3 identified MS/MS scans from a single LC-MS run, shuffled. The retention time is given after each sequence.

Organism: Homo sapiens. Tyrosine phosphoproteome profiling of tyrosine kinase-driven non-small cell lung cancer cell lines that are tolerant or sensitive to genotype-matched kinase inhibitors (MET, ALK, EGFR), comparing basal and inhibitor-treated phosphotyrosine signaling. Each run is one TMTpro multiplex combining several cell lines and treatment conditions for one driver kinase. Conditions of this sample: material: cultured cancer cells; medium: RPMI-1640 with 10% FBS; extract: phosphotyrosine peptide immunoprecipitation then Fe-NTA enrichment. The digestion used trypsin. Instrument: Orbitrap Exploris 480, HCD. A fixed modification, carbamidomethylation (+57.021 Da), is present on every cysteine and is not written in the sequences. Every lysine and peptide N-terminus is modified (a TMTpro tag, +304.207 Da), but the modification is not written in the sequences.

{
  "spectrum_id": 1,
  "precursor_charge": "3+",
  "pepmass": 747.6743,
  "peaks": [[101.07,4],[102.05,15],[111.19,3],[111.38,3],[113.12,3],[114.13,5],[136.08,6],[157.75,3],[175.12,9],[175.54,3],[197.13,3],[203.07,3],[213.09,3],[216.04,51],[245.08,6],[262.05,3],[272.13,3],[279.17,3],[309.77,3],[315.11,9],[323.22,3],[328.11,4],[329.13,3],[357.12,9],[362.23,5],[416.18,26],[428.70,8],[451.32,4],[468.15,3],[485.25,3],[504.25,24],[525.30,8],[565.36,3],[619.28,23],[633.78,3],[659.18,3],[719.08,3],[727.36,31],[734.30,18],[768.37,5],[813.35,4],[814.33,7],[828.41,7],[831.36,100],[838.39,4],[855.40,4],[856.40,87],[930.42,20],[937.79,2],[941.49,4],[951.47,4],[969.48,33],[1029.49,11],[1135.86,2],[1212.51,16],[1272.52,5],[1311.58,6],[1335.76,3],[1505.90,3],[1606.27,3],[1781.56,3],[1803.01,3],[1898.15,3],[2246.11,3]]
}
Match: GYSDEIY[Phospho]VVPDDSQNR
ID confidence: 0.99
Fragment ions: y7 = 831.36, b5 = 856.40, immonium Y(ph) = 216.04, b6 = 969.48, b4 = 727.36, y7^2+ = 416.18, y4 = 504.25, y5 = 619.28, y8 = 930.42, y6 = 734.30, b7 = 1212.51, immonium E = 102.05, y9 = 1029.49, y1 = 175.12, internal IY[Phospho] = 357.12, b2 = 525.30, y7-NH3 = 814.33, a5 = 828.41, immonium Y = 136.08, internal DE = 245.08, b8 = 1311.58, b1 = 362.23, y10 = 1272.52, internal PDD = 328.11, b6-H2O = 951.47, b5-H2O = 838.39, y7-H2O = 813.35, immonium Q = 101.07, a6 = 941.49, internal PD = 213.09, internal IY[Phospho]-CO = 329.13, y2-NH3 = 272.13, internal SD = 203.07, internal VP = 197.13
Retention time: 83.7 min

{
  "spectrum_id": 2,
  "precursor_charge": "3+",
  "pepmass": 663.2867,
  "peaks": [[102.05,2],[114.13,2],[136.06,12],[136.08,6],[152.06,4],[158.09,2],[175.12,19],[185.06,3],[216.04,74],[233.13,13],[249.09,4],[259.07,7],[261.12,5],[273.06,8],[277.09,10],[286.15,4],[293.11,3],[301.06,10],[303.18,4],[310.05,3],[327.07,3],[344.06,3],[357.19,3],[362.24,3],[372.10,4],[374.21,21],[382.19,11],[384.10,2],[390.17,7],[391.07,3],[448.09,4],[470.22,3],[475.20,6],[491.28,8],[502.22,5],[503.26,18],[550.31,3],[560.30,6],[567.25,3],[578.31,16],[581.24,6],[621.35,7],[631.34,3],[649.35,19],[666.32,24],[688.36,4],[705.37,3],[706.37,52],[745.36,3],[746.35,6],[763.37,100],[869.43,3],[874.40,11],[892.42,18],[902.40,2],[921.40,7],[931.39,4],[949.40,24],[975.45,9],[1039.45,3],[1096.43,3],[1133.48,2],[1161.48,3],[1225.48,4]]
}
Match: GESAGY[Phospho]M[Oxidation]EPYEAQR
ID confidence: 0.99
Fragment ions: y6 = 763.37, immonium Y(ph) = 216.04, b5 = 706.37, b6 = 949.40, y5 = 666.32, y3 = 374.21, b4 = 649.35, y1 = 175.12, y7 = 892.42, y4 = 503.26, b3 = 578.31, internal PY-CO = 233.13, y6^2+ = 382.19, y7-H2O = 874.40, internal M[Oxidation]E = 277.09, internal GY[Phospho] = 301.06, y8-CH4SO = 975.45, b2 = 491.28, internal GY[Phospho]-CO = 273.06, internal EPY = 390.17, a6 = 921.40, internal M[Oxidation]E-H2O = 259.07, a4 = 621.35, y6-NH3 = 746.35, immonium Y = 136.08, b3-H2O = 560.30, internal PY = 261.12, y2-NH3 = 286.15, b8 = 1225.48, internal GY[Phospho]M[Oxidation] = 448.09, b5-H2O = 688.36, internal M[Oxidation]E-CO = 249.09, y2 = 303.18, b6-H2O = 931.39, internal AGY[Phospho] = 372.10, b8-CH4SO = 1161.48, y3-NH3 = 357.19, internal Y[Phospho]M[Oxidation] = 391.07, y8 = 1039.45, b1 = 362.24, y6-H2O = 745.36, internal YE = 293.11, a3 = 550.31, b7 = 1096.43, b4-H2O = 631.34, immonium E = 102.05, y1-NH3 = 158.09
Retention time: 38.4 min

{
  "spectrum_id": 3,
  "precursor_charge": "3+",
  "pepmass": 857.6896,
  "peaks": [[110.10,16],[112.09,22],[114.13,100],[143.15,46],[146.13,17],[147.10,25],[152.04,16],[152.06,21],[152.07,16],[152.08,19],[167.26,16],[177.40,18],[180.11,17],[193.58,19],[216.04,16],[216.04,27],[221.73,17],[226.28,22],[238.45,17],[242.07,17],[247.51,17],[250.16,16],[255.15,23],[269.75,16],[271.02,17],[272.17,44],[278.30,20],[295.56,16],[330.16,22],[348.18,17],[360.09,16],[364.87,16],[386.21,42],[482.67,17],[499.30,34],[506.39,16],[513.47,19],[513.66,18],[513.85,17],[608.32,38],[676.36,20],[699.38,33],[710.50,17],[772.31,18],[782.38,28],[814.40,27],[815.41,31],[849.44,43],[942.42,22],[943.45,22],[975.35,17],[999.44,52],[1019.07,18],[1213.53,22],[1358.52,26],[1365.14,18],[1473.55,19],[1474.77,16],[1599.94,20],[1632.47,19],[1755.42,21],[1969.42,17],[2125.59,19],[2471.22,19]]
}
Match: SSESSCGVDGDY[Phospho]EDAELNPR
ID confidence: 0.99
Fragment ions: b7 = 999.44, y2 = 272.17, y3 = 386.21, b3 = 608.32, y4 = 499.30, y6 = 699.38, b5 = 782.38, y7 = 814.40, immonium Y(ph) = 216.04, y11 = 1358.52, y2-NH3 = 255.15, b6 = 942.42, y8 = 943.45, immonium R-NH3 = 112.09, b9 = 1213.53, y12 = 1473.55
Retention time: 58.3 min